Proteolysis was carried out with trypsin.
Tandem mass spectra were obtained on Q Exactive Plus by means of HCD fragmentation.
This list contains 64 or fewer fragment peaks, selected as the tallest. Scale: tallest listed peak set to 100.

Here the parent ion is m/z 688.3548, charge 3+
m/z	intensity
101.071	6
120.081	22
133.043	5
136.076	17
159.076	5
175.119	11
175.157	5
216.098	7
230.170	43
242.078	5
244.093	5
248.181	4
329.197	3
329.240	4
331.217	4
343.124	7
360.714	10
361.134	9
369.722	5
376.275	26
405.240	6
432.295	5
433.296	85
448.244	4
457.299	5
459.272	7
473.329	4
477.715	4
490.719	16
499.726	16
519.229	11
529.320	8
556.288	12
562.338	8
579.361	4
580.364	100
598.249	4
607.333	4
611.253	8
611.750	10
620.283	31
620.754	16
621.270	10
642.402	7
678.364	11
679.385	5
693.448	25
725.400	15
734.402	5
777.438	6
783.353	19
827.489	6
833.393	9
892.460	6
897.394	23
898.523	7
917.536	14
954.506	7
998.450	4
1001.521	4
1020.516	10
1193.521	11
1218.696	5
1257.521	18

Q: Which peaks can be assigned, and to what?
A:
  376.275 y1+ +K(tmt)
  433.296 y2+ +G
  580.364 y3+ +F
  693.448 y4+ +L
  448.244 b2+ +(tmt)-M(ox)A
  620.283 b4+ +GD
  783.353 b5+ +Y
  897.394 b6+ +N
  998.450 b7+ +T
  1257.521 b10+ +GSD
  556.288 b4-CH4SO+
  833.393 b6-CH4SO+
  1193.521 b10-CH4SO+
  159.076 internal TG
  216.098 internal NT
  244.093 internal AGD
  361.134 internal TGSD
  120.081 F immonium
  136.076 Y immonium
  230.170 tag ion

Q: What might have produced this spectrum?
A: {"(tmt)-M(ox)AGDYNTGSDLLFGK(tmt)": "99%"}

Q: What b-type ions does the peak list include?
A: b2, b4, b5, b6, b7 and b10.

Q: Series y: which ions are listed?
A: y1, y2, y3 and y4.

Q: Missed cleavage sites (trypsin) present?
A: It has none.

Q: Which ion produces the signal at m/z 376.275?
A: The ion y1+ gives the peak at m/z 376.275; it corresponds to the last residue (K), charge 1+.